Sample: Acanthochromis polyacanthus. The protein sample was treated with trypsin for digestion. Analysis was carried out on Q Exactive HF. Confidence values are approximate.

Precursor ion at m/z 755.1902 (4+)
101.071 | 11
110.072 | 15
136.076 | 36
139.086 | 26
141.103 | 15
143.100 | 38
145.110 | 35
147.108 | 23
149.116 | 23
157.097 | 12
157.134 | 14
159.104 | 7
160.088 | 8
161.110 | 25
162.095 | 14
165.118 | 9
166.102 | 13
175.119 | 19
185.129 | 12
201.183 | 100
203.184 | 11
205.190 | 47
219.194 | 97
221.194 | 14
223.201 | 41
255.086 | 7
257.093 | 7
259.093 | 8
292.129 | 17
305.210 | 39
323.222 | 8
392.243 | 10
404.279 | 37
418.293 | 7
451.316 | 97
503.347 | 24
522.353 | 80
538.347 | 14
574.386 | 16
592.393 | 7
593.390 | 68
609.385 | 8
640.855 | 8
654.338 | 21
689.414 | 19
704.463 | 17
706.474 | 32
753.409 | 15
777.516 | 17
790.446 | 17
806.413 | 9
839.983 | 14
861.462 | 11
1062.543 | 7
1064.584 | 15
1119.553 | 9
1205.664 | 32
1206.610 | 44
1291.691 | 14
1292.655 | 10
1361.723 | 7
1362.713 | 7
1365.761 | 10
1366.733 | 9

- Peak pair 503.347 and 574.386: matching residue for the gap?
  They sit 71.039 apart, and that matches alanine (A) (residue mass 71.037).

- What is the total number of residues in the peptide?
  Peptide length = 21 residues.

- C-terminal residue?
  Lysine (K).

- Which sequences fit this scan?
  #1 (+304.21)-VVAN(+0.98)GDTANK(+304.21)VGTYQLAIAAK(+304.21): almost certain, 99%

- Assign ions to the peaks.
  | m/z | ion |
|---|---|
| 451.32 | y_1 |
| 522.35 | y_2 |
| 593.39 | y_3 |
| 706.47 | y_4 |
| 777.52 | y_5 |
| 404.28 | b_1 |
| 503.35 | b_2 |
| 574.39 | b_3 |
| 689.41 | b_4 |
| 861.46 | b_6 |
| 790.45 | b_10²⁺ |
| 839.98 | b_11²⁺ |
| 1064.58 | b_15²⁺ |
| 101.07 | immonium Q |
| 136.08 | immonium Y |
| 305.21 | tag ion |

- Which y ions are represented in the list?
  y1, y2, y3, y4 and y5.

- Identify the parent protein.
  Methylthioribose-1-phosphate isomerase (MRI1, A0A3Q1EUH1), residues 243 to 263.

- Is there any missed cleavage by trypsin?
  1, C-terminal to K10.

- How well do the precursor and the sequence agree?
  m/z calculated: 755.1904. Resulting error: -0.3 ppm.